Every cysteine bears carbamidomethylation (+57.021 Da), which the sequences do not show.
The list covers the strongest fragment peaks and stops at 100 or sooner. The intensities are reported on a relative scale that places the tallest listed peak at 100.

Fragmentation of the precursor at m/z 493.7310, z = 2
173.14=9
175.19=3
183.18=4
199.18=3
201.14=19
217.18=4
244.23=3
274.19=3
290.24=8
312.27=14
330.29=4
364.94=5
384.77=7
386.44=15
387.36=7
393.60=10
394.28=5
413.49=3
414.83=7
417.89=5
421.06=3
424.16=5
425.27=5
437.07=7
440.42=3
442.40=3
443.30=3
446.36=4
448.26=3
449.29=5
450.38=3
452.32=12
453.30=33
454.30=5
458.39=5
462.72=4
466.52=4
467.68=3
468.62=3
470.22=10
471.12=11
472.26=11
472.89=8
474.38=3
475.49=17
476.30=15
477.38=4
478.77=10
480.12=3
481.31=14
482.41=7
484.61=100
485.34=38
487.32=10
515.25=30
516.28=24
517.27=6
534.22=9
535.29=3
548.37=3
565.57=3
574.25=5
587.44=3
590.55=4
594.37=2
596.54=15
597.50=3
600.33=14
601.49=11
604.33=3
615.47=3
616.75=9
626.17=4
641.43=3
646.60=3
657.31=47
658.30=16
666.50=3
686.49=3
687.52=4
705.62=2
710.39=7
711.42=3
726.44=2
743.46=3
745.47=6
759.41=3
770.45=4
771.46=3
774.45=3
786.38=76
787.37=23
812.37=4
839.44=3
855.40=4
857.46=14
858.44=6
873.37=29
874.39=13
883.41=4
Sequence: ISEGFYDR
Conf.: confident, 99%
Elemental formula: C44H63N11O15; Theoretical neutral mass: 985.4505 Da; Error: -3.1 ppm; Measured neutral mass: 985.447 Da
Labelled peaks:
484.61 prec-H2O++
786.38 y6
657.31 y5
453.30 y3
873.37 y7
787.37 y6 13C
201.14 b2
658.30 y5 13C
600.33 y4
312.27 b3-H2O
874.39 y7 13C
393.60 y6++
534.22 b5
173.14 a2
290.24 y2
454.30 y3 13C
855.40 y7-H2O
183.18 b2-H2O
812.37 b7
535.29 b5 13C
175.19 y1

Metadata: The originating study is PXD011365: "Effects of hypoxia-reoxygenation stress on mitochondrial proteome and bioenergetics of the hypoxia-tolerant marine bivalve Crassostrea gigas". Sample species: Magallana gigas. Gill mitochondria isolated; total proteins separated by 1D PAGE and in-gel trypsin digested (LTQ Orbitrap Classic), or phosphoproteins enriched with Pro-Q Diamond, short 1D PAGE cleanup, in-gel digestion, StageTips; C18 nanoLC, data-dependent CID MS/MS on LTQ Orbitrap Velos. The sample: material: gill mitochondria; extract: phosphoprotein-enriched mitochondrial proteins. Proteins were subjected to digestion with trypsin. Fragment tolerance: 0.5 m/z.